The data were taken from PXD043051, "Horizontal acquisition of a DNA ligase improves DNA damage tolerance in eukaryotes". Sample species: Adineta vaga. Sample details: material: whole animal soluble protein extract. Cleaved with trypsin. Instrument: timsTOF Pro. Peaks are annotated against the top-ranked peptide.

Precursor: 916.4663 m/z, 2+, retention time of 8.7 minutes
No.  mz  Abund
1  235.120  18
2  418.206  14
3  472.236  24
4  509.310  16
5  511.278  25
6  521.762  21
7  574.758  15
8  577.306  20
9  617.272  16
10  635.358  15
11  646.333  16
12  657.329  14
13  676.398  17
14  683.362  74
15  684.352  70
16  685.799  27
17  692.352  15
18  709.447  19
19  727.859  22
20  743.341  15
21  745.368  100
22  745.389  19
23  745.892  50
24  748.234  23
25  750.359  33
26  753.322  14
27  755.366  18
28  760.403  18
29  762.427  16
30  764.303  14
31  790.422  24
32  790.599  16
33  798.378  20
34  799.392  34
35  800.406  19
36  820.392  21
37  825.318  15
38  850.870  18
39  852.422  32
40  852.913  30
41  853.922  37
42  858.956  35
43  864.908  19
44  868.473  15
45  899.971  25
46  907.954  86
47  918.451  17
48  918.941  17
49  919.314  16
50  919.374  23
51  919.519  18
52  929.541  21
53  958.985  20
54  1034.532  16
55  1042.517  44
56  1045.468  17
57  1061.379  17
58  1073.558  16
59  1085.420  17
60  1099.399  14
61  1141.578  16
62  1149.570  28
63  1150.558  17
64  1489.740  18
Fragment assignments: 683.362 y(5), 798.378 y(6), 1042.517 y(8), 521.762 y(8) 2+, 1141.578 y(9), 1489.740 y(12), 745.368 y(12) 2+, 858.956 y(14) 2+, 577.306 b(5), 790.422 b(7), 1034.532 b(9), 1149.570 b(10), 800.406 y(13)-H2O 2+, 762.427 a(7), 907.954 precursor-NH3 2+, 692.352 internal PHNVMI
Matches:
  DVKPHNVMIDHENRK: 99%
Molecular formula: C77H126N26O24S
Precursor mass error: +1.2 ppm
Share of listed intensity explained: 35%
Backbone bonds with an ion: 7 of 14
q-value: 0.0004
Neutral mass: 1830.918 Da